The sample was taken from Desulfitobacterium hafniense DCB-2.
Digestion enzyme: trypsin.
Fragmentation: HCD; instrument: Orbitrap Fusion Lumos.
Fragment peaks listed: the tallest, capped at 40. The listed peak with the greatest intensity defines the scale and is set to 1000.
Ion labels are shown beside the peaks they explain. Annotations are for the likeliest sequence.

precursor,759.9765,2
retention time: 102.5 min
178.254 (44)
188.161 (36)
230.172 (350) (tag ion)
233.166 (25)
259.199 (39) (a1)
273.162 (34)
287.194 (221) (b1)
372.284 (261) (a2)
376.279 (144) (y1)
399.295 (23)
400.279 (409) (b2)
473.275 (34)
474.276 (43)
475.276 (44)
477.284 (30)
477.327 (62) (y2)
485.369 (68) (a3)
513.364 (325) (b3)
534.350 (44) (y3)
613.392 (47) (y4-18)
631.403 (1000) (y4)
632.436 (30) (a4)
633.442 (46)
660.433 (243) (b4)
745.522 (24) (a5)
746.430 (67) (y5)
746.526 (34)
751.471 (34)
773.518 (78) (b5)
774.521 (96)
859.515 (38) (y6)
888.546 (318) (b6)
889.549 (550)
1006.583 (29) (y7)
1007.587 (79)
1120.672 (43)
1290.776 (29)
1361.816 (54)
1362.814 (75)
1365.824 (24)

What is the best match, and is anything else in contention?
- [TMT6plex]-GIIFIDPGTK[TMT6plex], 0.99

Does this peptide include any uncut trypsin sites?
Count: 0.

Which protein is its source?
Large ribosomal subunit assembly factor BipA (bipA, B8FWE0), residues 508 to 517.

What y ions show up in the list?
y1, y2, y3, y4, y5, y6 and y7.